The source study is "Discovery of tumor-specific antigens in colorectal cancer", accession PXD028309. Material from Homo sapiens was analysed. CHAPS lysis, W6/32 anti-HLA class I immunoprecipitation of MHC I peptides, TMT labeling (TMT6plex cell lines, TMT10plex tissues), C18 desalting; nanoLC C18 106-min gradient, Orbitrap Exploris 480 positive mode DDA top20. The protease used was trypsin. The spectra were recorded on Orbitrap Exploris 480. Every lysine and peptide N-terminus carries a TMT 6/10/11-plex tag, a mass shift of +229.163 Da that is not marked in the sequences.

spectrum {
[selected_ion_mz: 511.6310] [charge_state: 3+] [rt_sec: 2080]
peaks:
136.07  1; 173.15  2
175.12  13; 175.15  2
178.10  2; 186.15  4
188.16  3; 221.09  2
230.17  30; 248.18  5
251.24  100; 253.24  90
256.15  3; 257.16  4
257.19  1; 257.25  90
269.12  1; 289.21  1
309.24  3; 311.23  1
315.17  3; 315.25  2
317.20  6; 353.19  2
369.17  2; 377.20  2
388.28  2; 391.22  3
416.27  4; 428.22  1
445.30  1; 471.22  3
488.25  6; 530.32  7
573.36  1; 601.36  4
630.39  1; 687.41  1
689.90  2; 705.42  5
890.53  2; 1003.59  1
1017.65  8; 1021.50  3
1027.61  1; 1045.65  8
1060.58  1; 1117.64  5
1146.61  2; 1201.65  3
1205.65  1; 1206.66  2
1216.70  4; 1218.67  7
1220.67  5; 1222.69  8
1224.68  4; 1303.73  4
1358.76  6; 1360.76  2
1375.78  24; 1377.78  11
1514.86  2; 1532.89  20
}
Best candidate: SVNASKPSER
How sure: 70%
Alternatives: something else (confidence 30%)
Peaks accounted for: precursor (1532.89) | y1 (175.12) | b6 (1045.65) | a6 (1017.65) | b3 (530.32) | b9 (1358.76) | y4 (488.25) | b1 (317.20) | y8 (1117.64) | b2 (416.27) | y9 (1216.70) | b4 (601.36) | y4-NH3 (471.22) | a2 (388.28) | b6-H2O (1027.61) | a4 (573.36) | a1 (289.21) | y7 (1003.59)